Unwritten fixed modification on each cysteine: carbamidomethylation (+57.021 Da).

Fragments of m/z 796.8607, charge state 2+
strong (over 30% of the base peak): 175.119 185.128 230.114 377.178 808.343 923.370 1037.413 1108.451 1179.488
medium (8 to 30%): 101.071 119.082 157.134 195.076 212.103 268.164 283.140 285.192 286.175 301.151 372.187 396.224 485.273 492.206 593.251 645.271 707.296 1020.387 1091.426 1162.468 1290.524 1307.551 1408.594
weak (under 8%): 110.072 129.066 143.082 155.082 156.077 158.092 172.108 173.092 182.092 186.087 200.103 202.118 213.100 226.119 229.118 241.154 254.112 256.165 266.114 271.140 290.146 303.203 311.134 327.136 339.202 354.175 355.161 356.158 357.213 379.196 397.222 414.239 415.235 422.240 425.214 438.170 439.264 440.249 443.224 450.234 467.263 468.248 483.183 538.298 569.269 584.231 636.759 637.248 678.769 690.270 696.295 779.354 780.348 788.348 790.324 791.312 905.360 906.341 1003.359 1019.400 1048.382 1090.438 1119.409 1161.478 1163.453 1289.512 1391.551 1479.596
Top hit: LATQAANDTNTDSDR
Assignment confidence: 0.99
PTMs: none
Formula: C61H101N21O29
Precursor mass error: -0.4 ppm
Bonds covered: 13 of 14
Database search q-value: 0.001
Measured neutral mass: 1591.707 Da
What each peak is:
ion	m/z
y10+	1108.451
y11+	1179.488
y9+	1037.413
y7+	808.343
int TQ	230.114
y3+	377.178
b2+	185.128
y8+	923.370
y1+	175.119
int ATQ	301.151
a2+	157.134
y6+	707.296
int ATQ-H2O	283.140
imm Q	101.071
int ATQA	372.187
y12-NH3+	1290.524
y5+	593.251
y10-NH3+	1091.426
y12+	1307.551
y11-NH3+	1162.468
y9-NH3+	1020.387
int TQ-H2O	212.103
b3+	286.175
b4-H2O+	396.224
y4+	492.206
y13+	1408.594
y12-H2O++	645.271
b3-H2O+	268.164
b5+	485.273
b5-H2O+	467.263
int QA	200.103
int AT-H2O	155.082
int QA-CO	172.108
int AT	173.092
y11-H2O+	1161.478
y8-H2O+	905.360
b4+	414.239
y9-H2O+	1019.400
y10-H2O+	1090.438
y8-NH3+	906.341
b6-H2O+	538.298
y2+	290.146
y6-NH3+	690.270
int QAA	271.140
int AN	186.087
int TQ-CO	202.118
prec-NH3++	788.348
int AA	143.082
y1-NH3+	158.092
y7-NH3+	791.312
b5-NH3+	468.248

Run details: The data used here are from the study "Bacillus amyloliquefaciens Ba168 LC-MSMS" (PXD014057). Organism(s): Bacillus amyloliquefaciens. Sample details: strain: Ba168 (CGMCC 6462); material: culture supernatant proteins; medium: inorganic nitrogen medium (glucose, ammonium sulfate); time: 72 h; extract: ammonium sulfate precipitate, tryptic digest. Protease for the digest: trypsin. Acquisition instrument: Q Exactive.